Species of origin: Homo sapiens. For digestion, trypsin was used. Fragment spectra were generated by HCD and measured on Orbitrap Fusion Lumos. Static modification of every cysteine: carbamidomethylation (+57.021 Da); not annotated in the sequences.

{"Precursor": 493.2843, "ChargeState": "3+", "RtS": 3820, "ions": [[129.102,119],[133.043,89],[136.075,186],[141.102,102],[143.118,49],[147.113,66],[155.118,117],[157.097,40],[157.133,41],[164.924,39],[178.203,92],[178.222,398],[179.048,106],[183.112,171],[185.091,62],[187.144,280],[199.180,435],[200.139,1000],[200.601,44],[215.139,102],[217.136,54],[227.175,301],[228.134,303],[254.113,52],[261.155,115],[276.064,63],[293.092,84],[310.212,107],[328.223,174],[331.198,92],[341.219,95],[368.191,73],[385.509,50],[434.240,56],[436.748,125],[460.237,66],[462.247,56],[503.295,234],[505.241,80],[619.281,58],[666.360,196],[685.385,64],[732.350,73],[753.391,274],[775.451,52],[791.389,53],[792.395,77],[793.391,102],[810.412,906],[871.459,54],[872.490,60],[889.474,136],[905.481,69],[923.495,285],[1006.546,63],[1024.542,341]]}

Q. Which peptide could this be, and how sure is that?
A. NILLTIGSYK(gg)NK - 99%

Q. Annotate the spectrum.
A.
| m/z | ion |
|---|---|
| 147.113 | y1 |
| 261.155 | y2 |
| 503.295 | y3 |
| 666.360 | y4 |
| 753.391 | y5 |
| 810.412 | y6 |
| 923.495 | y7 |
| 462.247 | y7 2+ |
| 1024.542 | y8 |
| 228.134 | b2 |
| 341.219 | b3 |
| 129.102 | y1-H2O |
| 368.191 | y5-H2O 2+ |
| 792.395 | y6-H2O |
| 793.391 | y6-NH3 |
| 905.481 | y7-H2O |
| 200.139 | a2 |
| 187.144 | int LT-CO |
| 199.180 | int IL-CO |
| 215.139 | int LT |
| 227.175 | int IL |
| 310.212 | int LLT-H2O |
| 328.223 | int LLT |
| 136.075 | imm(Y) |

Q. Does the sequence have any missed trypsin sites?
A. There are none.

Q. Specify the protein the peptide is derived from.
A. Multifunctional protein CAD (CAD, P27708), residues 1314 to 1325.

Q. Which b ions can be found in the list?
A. b2 and b3.

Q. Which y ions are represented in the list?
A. y1, y2, y3, y4, y5, y6, y7 and y8.